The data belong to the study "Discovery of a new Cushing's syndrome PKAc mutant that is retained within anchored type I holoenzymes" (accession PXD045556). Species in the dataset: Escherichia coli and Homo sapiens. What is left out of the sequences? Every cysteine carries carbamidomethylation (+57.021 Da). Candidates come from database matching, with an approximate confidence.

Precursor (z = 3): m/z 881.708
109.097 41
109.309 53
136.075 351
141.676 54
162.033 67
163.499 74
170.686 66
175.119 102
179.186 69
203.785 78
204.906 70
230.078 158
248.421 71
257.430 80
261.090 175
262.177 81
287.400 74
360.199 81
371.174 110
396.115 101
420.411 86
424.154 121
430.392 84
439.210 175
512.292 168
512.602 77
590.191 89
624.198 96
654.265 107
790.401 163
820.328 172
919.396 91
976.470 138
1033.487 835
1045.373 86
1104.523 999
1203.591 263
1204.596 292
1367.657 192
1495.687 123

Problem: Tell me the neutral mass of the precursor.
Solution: Computed: 2642.102 Da. Method: (m/z − 1.00728) × 3.

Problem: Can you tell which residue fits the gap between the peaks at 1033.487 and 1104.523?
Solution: The observed gap, 71.036, agrees with the residue mass of alanine (A), 71.037.

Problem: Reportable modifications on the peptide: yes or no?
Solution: Yes: phosphorylation on S3.

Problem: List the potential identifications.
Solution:
- DNS(ph)NLYMVMEYVAGGEMFSHLR (99%)

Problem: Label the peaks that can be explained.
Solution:
* 136.075 = Y immonium
* 175.119 = y1
* 230.078 = b2
* 261.090 = internal ME
* 424.154 = internal MEY
* 512.292 = y4
* 624.198 = b5
* 790.401 = y6
* 820.328 = b7-H3PO4
* 919.396 = b8-H3PO4
* 976.470 = y8
* 1033.487 = y9
* 1104.523 = y10
* 1203.591 = y11
* 1204.596 = y11 iso1
* 1495.687 = y13

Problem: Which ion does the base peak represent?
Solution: The ion y10 gives the peak at m/z 1104.523; it corresponds to the last 10 residues (AGGEMFSHLR), charge 1+.

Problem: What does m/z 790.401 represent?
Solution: mz=790.401; ion=y6; description=the last 6 residues (MFSHLR), charge 1+

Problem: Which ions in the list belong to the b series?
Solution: b2 and b5.

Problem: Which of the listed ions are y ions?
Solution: y1, y4, y6, y8, y9, y10, y11 and y13.